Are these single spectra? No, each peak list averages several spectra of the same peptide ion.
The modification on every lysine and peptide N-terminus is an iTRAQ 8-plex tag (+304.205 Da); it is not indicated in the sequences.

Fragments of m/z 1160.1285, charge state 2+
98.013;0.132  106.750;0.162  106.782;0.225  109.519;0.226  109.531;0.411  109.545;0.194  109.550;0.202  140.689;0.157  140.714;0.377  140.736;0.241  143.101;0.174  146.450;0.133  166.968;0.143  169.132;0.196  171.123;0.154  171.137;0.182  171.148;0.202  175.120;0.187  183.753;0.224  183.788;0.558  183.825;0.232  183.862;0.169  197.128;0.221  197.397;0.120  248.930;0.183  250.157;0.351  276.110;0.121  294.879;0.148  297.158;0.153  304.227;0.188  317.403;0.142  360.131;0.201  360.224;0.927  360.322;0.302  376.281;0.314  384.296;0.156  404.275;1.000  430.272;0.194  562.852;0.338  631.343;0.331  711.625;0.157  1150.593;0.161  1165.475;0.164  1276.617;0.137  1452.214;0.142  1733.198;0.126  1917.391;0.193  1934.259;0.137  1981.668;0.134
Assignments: 404.275 (b(1)), 631.343 (y(6)), 376.281 (a(1)), 430.272 (y(4)), 175.120 (y(1)), 1150.593 (y(11))
Peptide matches:
- VPVLETPEGSVFESNAIAR (90%)
Elemental formula: C96[13C]7H167N26[15N]O33 | Cleavages seen: 5 of 18 | Source protein: Probable elongation factor 1-gamma 1 (At1g09640, O04487) | Location: 54-72

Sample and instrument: Biological source: Arabidopsis thaliana. The spectra were recorded with HCD fragmentation.